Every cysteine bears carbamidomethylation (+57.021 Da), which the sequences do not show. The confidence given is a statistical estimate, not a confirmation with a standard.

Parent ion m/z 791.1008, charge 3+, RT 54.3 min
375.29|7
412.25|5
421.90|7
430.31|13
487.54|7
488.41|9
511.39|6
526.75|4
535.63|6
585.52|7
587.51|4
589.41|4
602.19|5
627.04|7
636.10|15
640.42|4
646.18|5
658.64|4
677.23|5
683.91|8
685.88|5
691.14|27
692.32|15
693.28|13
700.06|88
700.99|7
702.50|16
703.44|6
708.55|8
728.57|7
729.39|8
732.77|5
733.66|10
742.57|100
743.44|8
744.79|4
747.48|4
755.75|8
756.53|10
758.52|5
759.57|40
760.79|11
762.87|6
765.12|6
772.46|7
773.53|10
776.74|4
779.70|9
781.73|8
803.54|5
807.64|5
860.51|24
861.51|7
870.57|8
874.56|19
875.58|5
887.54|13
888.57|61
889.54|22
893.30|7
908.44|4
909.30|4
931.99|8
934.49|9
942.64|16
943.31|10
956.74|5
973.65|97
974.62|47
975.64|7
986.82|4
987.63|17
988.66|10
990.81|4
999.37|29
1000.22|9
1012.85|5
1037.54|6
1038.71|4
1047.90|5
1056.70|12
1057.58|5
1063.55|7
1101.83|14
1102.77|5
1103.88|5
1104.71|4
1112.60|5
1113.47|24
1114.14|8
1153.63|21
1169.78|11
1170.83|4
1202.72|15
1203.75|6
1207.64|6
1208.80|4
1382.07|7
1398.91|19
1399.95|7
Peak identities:
375.29	y3
488.41	y4
587.51	y5
759.57	y7
888.57	y8
987.63	y9
1202.72	y11
1398.91	y13
700.06	y13²⁺
756.53	y14²⁺
589.41	b5
803.54	b7
860.51	b8
973.65	b9
1169.78	b11
585.52	b11²⁺
636.10	b12²⁺
742.57	b14²⁺
942.64	b18²⁺
999.37	b19²⁺
1056.70	b20²⁺
1113.47	b21²⁺
870.57	y8-H2O
691.14	y13-H2O²⁺
733.66	b14-H2O²⁺
702.50	y6 or b6
861.51	b8 iso1
889.54	y8 iso1
974.62	b9 iso1
988.66	y9 iso1
1170.83	b11 iso1
1203.75	y11 iso1
1399.95	y13 iso1
First choice: RGVEFLTGLPVTNVEGN[Deamidated]VIDLK (90%)
Modifications: deamidation on N17
Elemental formula: C106H175N27O34
Error: +0.5 ppm
Explained intensity: 62%
Backbone bonds with an ion: 14 of 21
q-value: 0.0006
Protein match: NADH dehydrogenase-like protein YjlD (yjlD, P80861)
Location: 221-242
Protein's organism: Bacillus subtilis
Precursor neutral mass: 2370.281 Da
Residues the ladder does not order: R1-F5, L6-T7, P10-V11, G16-N17

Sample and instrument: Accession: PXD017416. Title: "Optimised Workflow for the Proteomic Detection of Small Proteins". Sampled organism(s): Bacillus subtilis subsp. subtilis str. 168. The sample: strain: 168 trp+; material: cells (intracellular proteins); extract: Lys-C digest; method: LTQ Orbitrap Elite, CID. Fragmentation method: CID. Fragment m/z values are accurate only to about 0.5.